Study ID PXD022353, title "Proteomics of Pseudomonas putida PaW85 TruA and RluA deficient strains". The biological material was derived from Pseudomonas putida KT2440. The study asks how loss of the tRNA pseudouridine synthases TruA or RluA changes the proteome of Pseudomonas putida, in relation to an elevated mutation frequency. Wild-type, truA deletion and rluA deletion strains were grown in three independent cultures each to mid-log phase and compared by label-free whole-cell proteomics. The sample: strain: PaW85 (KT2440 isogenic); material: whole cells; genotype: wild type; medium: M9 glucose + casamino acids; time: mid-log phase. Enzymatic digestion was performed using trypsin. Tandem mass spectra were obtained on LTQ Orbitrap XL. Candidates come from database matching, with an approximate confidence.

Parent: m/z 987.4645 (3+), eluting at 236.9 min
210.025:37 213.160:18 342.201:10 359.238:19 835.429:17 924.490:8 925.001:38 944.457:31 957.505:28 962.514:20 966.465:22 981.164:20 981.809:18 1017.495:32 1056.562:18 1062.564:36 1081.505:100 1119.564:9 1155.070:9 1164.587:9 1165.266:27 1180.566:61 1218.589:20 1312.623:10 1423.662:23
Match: LVEAQSNMAMLTTFNEVDMTEVM[+15.9949]ALR (prob. 85%)
Elemental formula: C124H206N32O43S4
Calculated monoisotopic mass: 2959.3799 Da
Precursor error: -2.8 ppm
Bonds covered: 9 of 25
Protein match: Dihydrolipoyllysine-residue succinyltransferase component of 2-oxoglutarate dehydrogenase complex (sucB, Q88FB0)
Residues: 193-218
Observed mass: 2959.372 Da
Peak labels: y3+ at 359.24, y7+ at 835.43, y8+ at 966.47, y9+ at 1081.51, y10+ at 1180.57, y12+ at 1423.66, b2+ at 213.16, b3+ at 342.20, b9+ at 944.46, y9-CH4SO+ at 1017.50, precursor-NH3+++ at 981.81